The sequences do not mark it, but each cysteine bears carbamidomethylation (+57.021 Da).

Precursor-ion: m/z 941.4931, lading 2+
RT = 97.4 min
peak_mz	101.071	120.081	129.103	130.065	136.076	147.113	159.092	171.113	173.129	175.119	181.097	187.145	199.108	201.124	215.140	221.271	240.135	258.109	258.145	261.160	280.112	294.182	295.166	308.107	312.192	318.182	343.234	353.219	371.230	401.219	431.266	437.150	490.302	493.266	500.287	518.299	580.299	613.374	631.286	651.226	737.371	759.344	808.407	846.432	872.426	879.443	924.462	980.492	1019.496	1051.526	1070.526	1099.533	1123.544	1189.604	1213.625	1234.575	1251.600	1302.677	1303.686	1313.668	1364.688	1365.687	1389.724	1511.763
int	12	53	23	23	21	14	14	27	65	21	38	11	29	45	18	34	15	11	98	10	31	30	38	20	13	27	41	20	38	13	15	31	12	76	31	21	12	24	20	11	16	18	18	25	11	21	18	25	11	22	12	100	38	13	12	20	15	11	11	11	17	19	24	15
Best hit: TVGLFLQGGKDWSPTLY (prob. 99%)
Mods: none; Formula: C89H132N20O25; Calculated monoisotopic mass: 1880.9672 Da; Matched intensity: 64%; Cleavages seen: 9 of 16; Species: Homo sapiens; Neutral mass: 1880.972 Da
Peaks accounted for: 101.07 [immonium Q], 120.08 [immonium F], 136.08 [immonium Y], 159.09 [immonium W], 171.11 [int(GL)], 173.13 [a2], 181.10 [int(PT-H2O)], 187.15 [int(TL-CO)], 199.11 [int(PT)], 201.12 [b2], 215.14 [int(TL)], 240.14 [b3-H2O], 258.15 [b3], 261.16 [int(LF)], 294.18 [int(PTL-H2O)], 295.17 [y2], 312.19 [int(PTL)], 318.18 [int(GLF)], 343.23 [a4], 353.22 [b4-H2O], 371.23 [b4], 431.27 [int(GLFL)], 490.30 [a5], 493.27 [y4], 500.29 [b5-H2O], 518.30 [b5], 580.30 [y5], 613.37 [b6-H2O], 1123.54 [y10], 1234.58 [y11-NH3], 1251.60 [y11], 1302.68 [b12], 1303.69 [b12 isotope], 1364.69 [y12], 1365.69 [y12 isotope], 1389.72 [b13], 1511.76 [y13]

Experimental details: Taxon: Homo sapiens. Recorded for this sample: material: bladder tissue; method: LC-MS/MS, Q Exactive HF. The spectra were recorded with HCD fragmentation.